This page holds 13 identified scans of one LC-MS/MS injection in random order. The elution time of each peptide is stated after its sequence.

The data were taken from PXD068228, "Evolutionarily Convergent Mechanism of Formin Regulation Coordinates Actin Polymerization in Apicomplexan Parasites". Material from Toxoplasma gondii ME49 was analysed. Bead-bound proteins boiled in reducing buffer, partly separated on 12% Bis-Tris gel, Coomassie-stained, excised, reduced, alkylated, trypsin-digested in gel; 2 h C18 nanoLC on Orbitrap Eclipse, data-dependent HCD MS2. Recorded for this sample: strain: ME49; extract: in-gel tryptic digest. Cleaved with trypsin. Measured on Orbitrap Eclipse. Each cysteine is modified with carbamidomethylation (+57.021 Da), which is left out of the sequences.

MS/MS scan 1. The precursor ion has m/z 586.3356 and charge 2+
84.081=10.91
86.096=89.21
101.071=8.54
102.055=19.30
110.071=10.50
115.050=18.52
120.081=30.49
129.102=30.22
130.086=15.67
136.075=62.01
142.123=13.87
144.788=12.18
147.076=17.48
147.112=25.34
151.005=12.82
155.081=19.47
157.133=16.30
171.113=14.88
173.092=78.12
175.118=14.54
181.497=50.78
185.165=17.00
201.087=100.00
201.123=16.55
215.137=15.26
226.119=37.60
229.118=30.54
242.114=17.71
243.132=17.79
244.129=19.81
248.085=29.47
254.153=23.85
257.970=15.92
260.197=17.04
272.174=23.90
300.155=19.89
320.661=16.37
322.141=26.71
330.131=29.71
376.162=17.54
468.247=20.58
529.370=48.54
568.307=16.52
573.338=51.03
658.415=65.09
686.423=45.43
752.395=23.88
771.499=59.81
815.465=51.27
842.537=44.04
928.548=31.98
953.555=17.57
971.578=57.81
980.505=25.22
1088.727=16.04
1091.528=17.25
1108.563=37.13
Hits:
#1 AEEALEGLVLK - highly likely, 90%
Peak labels: 147.112 = y1, 260.197 = y2, 529.370 = y5, 658.415 = y6, 771.499 = y7, 842.537 = y8, 971.578 = y9, 201.087 = b2, 330.131 = b3, 129.102 = y1-H2O, 130.086 = y1-NH3, 173.092 = a2, 300.155 = internal LEG, 84.081 = K-NH3 immonium, 86.096 = L/I immonium, 102.055 = E immonium
Retention time: 72.1 min

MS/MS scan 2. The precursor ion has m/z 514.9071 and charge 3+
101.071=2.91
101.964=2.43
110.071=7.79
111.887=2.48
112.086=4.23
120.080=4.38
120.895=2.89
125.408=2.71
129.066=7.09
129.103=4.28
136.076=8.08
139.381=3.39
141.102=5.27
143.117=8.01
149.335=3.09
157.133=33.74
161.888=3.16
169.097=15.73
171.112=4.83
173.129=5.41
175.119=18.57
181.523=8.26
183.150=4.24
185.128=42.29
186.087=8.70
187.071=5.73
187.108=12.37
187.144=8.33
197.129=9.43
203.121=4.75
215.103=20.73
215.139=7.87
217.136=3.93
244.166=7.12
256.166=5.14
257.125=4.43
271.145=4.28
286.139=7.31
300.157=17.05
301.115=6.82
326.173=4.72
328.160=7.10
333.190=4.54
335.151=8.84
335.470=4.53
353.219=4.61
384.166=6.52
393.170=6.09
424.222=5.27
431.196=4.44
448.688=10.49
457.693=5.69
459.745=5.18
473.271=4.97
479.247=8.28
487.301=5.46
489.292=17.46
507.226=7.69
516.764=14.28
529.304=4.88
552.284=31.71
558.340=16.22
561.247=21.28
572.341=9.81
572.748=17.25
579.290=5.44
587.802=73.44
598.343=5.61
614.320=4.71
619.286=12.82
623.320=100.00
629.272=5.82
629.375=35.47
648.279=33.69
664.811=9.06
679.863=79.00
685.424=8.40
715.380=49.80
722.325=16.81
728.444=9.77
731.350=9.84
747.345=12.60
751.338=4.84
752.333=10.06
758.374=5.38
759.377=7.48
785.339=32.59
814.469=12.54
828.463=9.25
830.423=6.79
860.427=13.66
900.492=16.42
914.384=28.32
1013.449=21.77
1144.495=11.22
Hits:
#1 VDALMVEHSPECR - almost certain, 99%
Peak labels: 175.119 = y1, 335.151 = y2, 561.247 = y4, 648.279 = y5, 785.339 = y6, 393.170 = y6++, 914.384 = y7, 457.693 = y7++, 1013.449 = y8, 507.226 = y8++, 1144.495 = y9, 572.748 = y9++, 664.811 = y11++, 722.325 = y12++, 215.103 = b2, 286.139 = b3, 758.374 = b7, 384.166 = y6-H2O++, 448.688 = y7-H2O++, 187.108 = a2, 300.157 = internal DAL, 431.196 = internal DALM, 110.071 = H immonium, 112.086 = R-NH3 immonium
Likely co-fragmented peptide: GAGDVAAQLAR [z=2] - 129.066 = b2, 186.087 = b3, 301.115 = b4, 487.301 = y4, 558.340 = y5, 629.375 = y6, 728.444 = y7, 900.492 = y9
Retention time: 36.6 min

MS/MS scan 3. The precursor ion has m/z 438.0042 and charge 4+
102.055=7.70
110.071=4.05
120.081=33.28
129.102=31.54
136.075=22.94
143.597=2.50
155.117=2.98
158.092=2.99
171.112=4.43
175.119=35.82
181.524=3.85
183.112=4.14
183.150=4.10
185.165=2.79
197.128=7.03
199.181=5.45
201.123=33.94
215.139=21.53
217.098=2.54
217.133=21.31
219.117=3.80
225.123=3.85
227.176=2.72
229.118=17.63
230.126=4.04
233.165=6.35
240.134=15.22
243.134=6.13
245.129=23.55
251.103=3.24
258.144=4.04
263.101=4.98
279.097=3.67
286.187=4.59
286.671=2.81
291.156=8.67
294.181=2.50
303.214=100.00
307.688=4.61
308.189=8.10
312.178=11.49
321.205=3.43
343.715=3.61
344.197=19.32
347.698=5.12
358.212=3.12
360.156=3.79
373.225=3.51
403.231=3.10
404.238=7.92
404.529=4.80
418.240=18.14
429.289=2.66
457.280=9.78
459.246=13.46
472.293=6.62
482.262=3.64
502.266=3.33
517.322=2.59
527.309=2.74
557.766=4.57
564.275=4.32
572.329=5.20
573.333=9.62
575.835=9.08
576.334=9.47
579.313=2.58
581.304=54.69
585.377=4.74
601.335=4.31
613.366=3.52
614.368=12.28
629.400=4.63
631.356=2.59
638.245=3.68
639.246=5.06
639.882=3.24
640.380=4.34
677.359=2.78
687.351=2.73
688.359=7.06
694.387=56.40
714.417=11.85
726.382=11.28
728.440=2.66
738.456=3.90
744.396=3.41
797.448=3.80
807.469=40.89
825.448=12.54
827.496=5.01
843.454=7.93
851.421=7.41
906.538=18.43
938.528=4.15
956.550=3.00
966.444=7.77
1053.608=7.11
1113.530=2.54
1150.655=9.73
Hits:
#1 VELEKPFVLLYDKR - almost certain, 99%
Peak labels: 175.119 = y1, 303.214 = y2, 418.240 = y3, 581.304 = y4, 291.156 = y4++, 694.387 = y5, 347.698 = y5++, 807.469 = y6, 404.238 = y6++, 906.538 = y7, 1053.608 = y8, 527.309 = y8++, 1150.655 = y9, 575.835 = y9++, 639.882 = y10++, 229.118 = b2, 843.454 = b7, 158.092 = y1-NH3, 286.187 = y2-NH3, 143.597 = y2-NH3++, 564.275 = y4-NH3, 677.359 = y5-NH3, 825.448 = b7-H2O, 576.334 = b10-NH3++, 201.123 = a2, 199.181 = internal LL-CO, 215.139 = internal EL-CO, 217.133 = internal PF-CO, 225.123 = internal EL-H2O, 227.176 = internal LL, 240.134 = internal EK-H2O, 243.134 = internal EL, 245.129 = internal PF, 251.103 = internal YD-CO, 258.144 = internal EK, 279.097 = internal YD, 344.197 = internal PFV, 373.225 = internal KPF, 457.280 = internal PFVL, 472.293 = internal KPFV, 502.266 = internal EKPF, 102.055 = E immonium, 120.081 = F immonium, 136.075 = Y immonium, 640.380 = y10++ isotope
Retention time: 72.8 min

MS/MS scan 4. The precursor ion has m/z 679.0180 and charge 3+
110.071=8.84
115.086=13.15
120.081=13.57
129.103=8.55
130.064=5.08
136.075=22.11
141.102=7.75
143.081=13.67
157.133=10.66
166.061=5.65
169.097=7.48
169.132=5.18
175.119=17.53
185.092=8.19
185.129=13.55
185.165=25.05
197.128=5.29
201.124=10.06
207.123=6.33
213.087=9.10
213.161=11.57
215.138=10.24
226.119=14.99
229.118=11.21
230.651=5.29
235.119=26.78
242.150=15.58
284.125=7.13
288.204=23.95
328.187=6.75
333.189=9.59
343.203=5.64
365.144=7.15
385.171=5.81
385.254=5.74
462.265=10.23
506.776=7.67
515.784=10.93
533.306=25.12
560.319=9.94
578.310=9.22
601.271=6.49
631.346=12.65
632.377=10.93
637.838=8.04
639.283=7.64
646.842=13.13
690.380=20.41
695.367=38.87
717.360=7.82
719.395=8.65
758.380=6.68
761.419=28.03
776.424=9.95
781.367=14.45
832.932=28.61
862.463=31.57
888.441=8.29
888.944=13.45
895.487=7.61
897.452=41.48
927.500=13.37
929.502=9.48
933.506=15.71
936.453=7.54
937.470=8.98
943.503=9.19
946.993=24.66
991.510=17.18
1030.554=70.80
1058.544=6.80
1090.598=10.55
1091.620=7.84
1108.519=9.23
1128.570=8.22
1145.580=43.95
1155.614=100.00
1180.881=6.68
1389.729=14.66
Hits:
#1 AAVEFQPHPDAQLAQVASR - almost certain, 99%
Peak labels: 175.119 = y1, 333.189 = y3, 560.319 = y5, 631.346 = y6, 1155.614 = y11, 578.310 = y11++, 646.842 = y12++, 1389.729 = y13, 695.367 = y13++, 832.932 = y15++, 897.452 = y16++, 946.993 = y17++, 143.081 = b2, 242.150 = b3, 637.838 = y12-H2O++, 888.441 = y16-H2O++, 888.944 = y16-NH3++, 115.086 = a2, 284.125 = internal PDA, 110.071 = H immonium, 120.081 = F immonium
Retention time: 61.1 min

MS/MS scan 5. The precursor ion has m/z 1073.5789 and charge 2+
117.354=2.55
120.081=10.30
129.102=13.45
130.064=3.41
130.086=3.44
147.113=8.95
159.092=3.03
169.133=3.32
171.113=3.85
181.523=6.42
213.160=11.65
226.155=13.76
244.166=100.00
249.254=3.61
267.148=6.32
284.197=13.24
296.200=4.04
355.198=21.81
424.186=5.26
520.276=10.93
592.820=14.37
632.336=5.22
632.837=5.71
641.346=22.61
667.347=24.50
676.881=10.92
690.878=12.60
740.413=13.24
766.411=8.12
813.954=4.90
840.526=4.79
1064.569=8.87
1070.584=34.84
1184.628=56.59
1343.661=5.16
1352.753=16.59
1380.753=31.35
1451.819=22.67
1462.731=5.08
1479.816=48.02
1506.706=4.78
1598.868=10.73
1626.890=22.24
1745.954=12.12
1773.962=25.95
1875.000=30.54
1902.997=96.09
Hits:
#1 GLLLSSIRDDNPVVFFEPK - almost certain, 99%
Peak labels: 147.113 = y1, 244.166 = y2, 520.276 = y4, 667.347 = y5, 766.411 = y6, 1462.731 = y12, 171.113 = b2, 284.197 = b3, 840.526 = b8, 1070.584 = b10, 1184.628 = b11, 592.820 = b11++, 641.346 = b12++, 1380.753 = b13, 690.878 = b13++, 1479.816 = b14, 740.413 = b14++, 1626.890 = b15, 813.954 = b15++, 1773.962 = b16, 1902.997 = b17, 129.102 = y1-H2O, 130.086 = y1-NH3, 226.155 = y2-H2O, 355.198 = y3-H2O, 632.336 = b12-H2O++, 632.837 = b12-NH3++, 1352.753 = a13, 1451.819 = a14, 1745.954 = a16, 1875.000 = a17, 1064.569 = p-H2O++, 424.186 = internal FFE, 120.081 = F immonium
Retention time: 101.1 min

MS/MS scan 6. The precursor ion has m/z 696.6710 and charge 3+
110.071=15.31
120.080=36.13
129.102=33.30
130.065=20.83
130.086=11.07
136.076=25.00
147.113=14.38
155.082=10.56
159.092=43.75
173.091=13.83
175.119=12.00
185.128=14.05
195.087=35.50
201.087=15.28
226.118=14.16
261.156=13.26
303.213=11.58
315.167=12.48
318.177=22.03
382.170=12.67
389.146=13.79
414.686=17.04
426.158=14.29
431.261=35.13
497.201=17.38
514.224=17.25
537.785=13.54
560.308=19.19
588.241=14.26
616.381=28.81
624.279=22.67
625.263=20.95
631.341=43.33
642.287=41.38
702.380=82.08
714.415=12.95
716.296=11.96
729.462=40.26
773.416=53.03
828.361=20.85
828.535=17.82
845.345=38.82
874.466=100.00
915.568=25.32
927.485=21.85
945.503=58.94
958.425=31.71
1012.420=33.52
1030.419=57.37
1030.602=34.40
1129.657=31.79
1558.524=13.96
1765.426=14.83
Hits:
#1 QNAEAQWSDLATAAAEIGNK - almost certain, 99%
Peak labels: 147.113 = y1, 261.156 = y2, 318.177 = y3, 431.261 = y4, 560.308 = y5, 631.341 = y6, 702.380 = y7, 773.416 = y8, 874.466 = y9, 945.503 = y10, 514.224 = b5, 642.287 = b6, 828.361 = b7, 1030.419 = b9, 129.102 = y1-H2O, 130.086 = y1-NH3, 927.485 = y10-H2O, 426.158 = b4-NH3, 497.201 = b5-NH3, 624.279 = b6-H2O, 625.263 = b6-NH3, 1012.420 = b9-H2O, 155.082 = internal AT-H2O, 173.091 = internal AT, 185.128 = internal LA, 201.087 = internal AE, 315.167 = internal ATAA, 389.146 = internal WSD, 159.092 = W immonium
Retention time: 87.5 min

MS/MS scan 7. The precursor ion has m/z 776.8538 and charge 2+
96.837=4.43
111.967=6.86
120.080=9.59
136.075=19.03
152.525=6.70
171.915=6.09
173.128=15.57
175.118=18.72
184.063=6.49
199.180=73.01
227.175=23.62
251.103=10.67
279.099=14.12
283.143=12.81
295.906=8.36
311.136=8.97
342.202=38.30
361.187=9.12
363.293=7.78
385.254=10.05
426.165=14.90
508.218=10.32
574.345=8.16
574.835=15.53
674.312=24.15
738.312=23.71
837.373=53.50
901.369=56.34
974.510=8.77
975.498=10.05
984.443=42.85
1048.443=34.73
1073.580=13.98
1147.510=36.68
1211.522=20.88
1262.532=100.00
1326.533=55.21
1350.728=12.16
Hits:
#1 LIDYFYTEM[Oxidation]GER - almost certain, 99%
Peak labels: 175.118 = y1, 361.187 = y3, 508.218 = y4, 738.312 = y6, 901.369 = y7, 1048.443 = y8, 1211.522 = y9, 1326.533 = y10, 227.175 = b2, 342.202 = b3, 674.312 = y6-CH4SO, 837.373 = y7-CH4SO, 984.443 = y8-CH4SO, 1147.510 = y9-CH4SO, 1262.532 = y10-CH4SO, 199.180 = a2, 251.103 = internal DY-CO, 279.099 = internal DY, 426.165 = internal DYF, 120.080 = F immonium, 136.075 = Y immonium
Retention time: 69.5 min

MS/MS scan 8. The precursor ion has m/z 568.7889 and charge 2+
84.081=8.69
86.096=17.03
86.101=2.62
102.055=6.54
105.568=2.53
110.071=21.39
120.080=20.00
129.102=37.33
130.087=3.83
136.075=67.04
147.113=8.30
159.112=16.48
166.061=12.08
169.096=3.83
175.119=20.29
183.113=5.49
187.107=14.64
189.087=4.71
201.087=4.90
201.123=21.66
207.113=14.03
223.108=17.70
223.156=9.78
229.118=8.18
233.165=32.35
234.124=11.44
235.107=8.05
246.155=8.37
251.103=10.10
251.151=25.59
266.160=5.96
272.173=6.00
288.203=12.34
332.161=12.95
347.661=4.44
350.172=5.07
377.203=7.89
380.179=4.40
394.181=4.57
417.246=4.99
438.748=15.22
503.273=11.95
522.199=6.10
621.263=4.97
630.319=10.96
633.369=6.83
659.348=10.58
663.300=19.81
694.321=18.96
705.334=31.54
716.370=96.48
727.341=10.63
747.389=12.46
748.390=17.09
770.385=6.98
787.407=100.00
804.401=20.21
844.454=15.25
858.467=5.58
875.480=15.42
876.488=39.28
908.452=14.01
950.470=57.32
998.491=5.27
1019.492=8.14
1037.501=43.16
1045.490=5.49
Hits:
#1 VSYAGNQEIR - almost certain, 99%
Peak labels: 175.119 = y1, 288.203 = y2, 417.246 = y3, 659.348 = y5, 716.370 = y6, 787.407 = y7, 950.470 = y8, 1037.501 = y9, 187.107 = b2, 350.172 = b3, 770.385 = y7-NH3, 1019.492 = y9-H2O, 169.096 = b2-H2O, 332.161 = b3-H2O, 159.112 = a2, 207.113 = internal YA-CO, 223.108 = internal SY-CO, 235.107 = internal YA, 251.103 = internal SY, 86.096 = L/I immonium, 102.055 = E immonium, 136.075 = Y immonium
Retention time: 21.5 min

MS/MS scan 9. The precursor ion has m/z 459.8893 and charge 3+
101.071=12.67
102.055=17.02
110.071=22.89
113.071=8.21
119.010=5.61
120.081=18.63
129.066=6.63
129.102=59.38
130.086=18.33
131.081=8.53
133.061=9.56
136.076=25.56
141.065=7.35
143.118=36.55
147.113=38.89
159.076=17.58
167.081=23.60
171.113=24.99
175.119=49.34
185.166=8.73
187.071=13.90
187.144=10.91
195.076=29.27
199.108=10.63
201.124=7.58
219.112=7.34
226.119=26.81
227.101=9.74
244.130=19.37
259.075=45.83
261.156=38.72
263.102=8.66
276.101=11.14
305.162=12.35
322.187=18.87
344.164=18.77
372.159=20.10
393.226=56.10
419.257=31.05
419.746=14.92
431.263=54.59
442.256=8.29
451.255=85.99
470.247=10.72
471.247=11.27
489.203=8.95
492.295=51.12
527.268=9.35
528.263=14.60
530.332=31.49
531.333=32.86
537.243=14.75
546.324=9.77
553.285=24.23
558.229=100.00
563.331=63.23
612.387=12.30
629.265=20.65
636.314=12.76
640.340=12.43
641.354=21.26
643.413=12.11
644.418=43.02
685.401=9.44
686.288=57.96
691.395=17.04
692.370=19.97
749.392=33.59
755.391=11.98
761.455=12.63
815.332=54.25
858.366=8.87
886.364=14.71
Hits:
#1 RGDGGDAGEAVAFR - almost certain, 99%
Peak labels: 175.119 = y1, 322.187 = y2, 393.226 = y3, 492.295 = y4, 563.331 = y5, 692.370 = y6, 749.392 = y7, 558.229 = b6, 629.265 = b7, 686.288 = b8, 815.332 = b9, 886.364 = b10, 305.162 = y2-NH3, 102.055 = E immonium, 120.081 = F immonium
Retention time: 23.5 min

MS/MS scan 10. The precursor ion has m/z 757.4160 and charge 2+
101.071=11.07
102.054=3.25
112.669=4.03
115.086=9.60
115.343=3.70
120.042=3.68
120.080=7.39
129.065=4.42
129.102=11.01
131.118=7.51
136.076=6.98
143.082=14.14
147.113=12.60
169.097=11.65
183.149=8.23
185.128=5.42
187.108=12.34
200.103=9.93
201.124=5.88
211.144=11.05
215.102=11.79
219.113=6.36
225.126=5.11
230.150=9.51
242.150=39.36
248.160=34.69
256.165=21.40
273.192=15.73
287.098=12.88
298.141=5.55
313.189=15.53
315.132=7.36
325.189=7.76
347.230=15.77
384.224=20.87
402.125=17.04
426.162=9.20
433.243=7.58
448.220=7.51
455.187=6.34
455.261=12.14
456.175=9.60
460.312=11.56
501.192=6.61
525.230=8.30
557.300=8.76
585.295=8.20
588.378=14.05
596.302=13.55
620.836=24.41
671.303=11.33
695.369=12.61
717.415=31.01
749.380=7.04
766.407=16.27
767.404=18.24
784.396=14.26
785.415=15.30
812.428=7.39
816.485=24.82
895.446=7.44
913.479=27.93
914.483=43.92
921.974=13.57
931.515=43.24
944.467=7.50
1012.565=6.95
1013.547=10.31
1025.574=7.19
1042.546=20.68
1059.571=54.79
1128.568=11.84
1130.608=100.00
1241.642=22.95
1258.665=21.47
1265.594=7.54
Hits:
#1 AALQAQDVEQLVTK - almost certain, 99%
Peak labels: 147.113 = y1, 248.160 = y2, 347.230 = y3, 460.312 = y4, 588.378 = y5, 717.415 = y6, 816.485 = y7, 931.515 = y8, 1059.571 = y9, 1130.608 = y10, 1258.665 = y11, 143.082 = b2, 256.165 = b3, 384.224 = b4, 455.261 = b5, 129.102 = y1-H2O, 230.150 = y2-H2O, 914.483 = y8-NH3, 1042.546 = y9-NH3, 557.300 = y10-NH3++, 1241.642 = y11-NH3, 620.836 = y11-H2O++, 115.086 = a2, 185.128 = internal AL, 187.108 = internal DV-CO, 200.103 = internal QA, 201.124 = internal VT, 215.102 = internal DV, 242.150 = internal LQ, 313.189 = internal ALQ, 315.132 = internal AQD, 101.071 = Q immonium, 102.054 = E immonium
Retention time: 70.3 min

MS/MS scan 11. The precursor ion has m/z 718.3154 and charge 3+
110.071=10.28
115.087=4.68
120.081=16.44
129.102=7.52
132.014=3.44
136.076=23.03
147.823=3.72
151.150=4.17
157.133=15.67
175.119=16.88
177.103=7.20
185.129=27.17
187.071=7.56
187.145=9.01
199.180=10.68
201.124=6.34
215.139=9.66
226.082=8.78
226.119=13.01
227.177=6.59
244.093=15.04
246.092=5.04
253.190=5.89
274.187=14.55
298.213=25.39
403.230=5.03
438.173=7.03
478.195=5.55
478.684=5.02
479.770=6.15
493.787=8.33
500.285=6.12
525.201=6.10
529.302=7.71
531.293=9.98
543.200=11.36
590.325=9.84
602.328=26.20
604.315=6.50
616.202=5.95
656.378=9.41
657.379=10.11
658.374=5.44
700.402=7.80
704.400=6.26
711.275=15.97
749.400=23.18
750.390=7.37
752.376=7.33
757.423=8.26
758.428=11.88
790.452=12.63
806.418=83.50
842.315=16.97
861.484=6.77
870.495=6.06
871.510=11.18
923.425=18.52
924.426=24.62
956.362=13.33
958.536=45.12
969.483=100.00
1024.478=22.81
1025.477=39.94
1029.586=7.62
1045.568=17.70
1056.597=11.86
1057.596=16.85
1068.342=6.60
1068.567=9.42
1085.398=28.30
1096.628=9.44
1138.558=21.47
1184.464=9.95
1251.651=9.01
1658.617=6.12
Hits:
#1 GNHESADMNEVYGFAQEVR - almost certain, 99%
Peak labels: 175.119 = y1, 274.187 = y2, 403.230 = y3, 531.293 = y4, 602.328 = y5, 749.400 = y6, 806.418 = y7, 969.483 = y8, 1068.567 = y9, 438.173 = b4, 525.201 = b5, 711.275 = b7, 842.315 = b8, 956.362 = b9, 478.684 = b9++, 1085.398 = b10, 543.200 = b10++, 1184.464 = b11, 187.071 = internal AD, 226.082 = internal NE-H2O, 244.093 = internal NE, 246.092 = internal MN, 110.071 = H immonium, 120.081 = F immonium, 136.076 = Y immonium
Likely co-fragmented peptide: HLVRPDVPAAPQLTGVPLDR [z=3] - 500.285 = y4, 656.378 = y6, 757.423 = y7, 1056.597 = b10
Retention time: 69.4 min

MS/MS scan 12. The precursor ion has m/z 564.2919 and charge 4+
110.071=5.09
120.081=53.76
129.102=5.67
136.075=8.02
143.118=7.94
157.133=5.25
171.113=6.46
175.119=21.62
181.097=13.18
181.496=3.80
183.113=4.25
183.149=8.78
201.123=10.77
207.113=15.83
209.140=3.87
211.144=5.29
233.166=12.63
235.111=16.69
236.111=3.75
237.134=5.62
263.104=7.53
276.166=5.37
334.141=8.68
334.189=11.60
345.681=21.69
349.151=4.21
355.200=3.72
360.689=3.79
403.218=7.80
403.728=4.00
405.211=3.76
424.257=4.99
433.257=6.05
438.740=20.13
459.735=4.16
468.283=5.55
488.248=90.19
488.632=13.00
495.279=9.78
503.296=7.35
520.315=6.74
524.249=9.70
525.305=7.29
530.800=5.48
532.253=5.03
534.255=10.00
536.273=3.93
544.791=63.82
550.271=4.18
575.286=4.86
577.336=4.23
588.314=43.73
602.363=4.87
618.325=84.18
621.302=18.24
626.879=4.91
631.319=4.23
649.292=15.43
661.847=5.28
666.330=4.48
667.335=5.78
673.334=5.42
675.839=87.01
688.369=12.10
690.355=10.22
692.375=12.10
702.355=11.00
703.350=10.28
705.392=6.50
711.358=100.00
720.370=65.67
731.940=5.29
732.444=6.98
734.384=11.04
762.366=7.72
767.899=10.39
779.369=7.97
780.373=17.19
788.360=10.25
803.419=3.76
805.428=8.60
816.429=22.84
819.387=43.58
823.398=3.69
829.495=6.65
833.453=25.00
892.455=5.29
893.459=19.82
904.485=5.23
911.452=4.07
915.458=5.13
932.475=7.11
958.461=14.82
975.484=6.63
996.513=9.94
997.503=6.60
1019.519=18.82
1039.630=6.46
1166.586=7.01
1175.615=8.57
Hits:
#1 VPHVSEALADFIGLDEETRR - almost certain, 99%
Peak labels: 175.119 = y1, 690.355 = y5, 345.681 = y5++, 459.735 = y7++, 975.484 = y8, 488.248 = y8++, 544.791 = y9++, 618.325 = y10++, 675.839 = y11++, 711.358 = y12++, 767.899 = y13++, 803.419 = y14++, 911.452 = y16++, 334.189 = b3, 433.257 = b4, 720.370 = b7, 360.689 = b7++, 833.453 = b8, 904.485 = b9, 1019.519 = b10, 1166.586 = b11, 673.334 = y5-NH3, 788.360 = y6-NH3, 958.461 = y8-NH3, 536.273 = y9-NH3++, 631.319 = b6-H2O, 702.355 = b7-H2O, 692.375 = a7, 143.118 = internal IG-CO, 171.113 = internal IG, 209.140 = internal HV-CO, 235.111 = internal DF-CO, 237.134 = internal HV, 263.104 = internal DF, 334.141 = internal ADF, 621.302 = internal PHVSEA, 110.071 = H immonium, 120.081 = F immonium
Retention time: 86.0 min

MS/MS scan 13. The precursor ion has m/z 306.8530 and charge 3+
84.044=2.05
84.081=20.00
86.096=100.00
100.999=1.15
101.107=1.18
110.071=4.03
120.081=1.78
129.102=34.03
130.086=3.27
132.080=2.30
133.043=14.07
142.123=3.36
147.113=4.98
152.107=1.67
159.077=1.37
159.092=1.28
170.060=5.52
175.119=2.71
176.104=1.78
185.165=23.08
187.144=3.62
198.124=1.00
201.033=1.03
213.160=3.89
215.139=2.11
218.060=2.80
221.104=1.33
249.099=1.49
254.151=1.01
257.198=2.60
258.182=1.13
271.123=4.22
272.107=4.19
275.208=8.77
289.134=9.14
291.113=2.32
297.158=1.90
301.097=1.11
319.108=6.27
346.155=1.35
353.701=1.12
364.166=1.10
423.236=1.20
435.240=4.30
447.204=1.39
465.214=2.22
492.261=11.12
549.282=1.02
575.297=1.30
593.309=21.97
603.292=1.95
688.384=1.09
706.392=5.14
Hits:
#1 IVLTGCKK - almost certain, 99%
Peak labels: 147.113 = y1, 275.208 = y2, 435.240 = y3, 492.261 = y4, 593.309 = y5, 297.158 = y5++, 706.392 = y6, 353.701 = y6++, 213.160 = b2, 129.102 = y1-H2O, 130.086 = y1-NH3, 257.198 = y2-H2O, 258.182 = y2-NH3, 575.297 = y5-H2O, 688.384 = y6-H2O, 185.165 = a2, 159.077 = internal TG, 187.144 = internal LT-CO, 215.139 = internal LT, 218.060 = internal GC, 289.134 = internal CK, 301.097 = internal TGC-H2O, 319.108 = internal TGC, 346.155 = internal GCK, 447.204 = internal TGCK, 84.081 = K-NH3 immonium, 86.096 = L/I immonium, 101.107 = K immonium, 133.043 = C(cam) immonium
Retention time: 13.9 min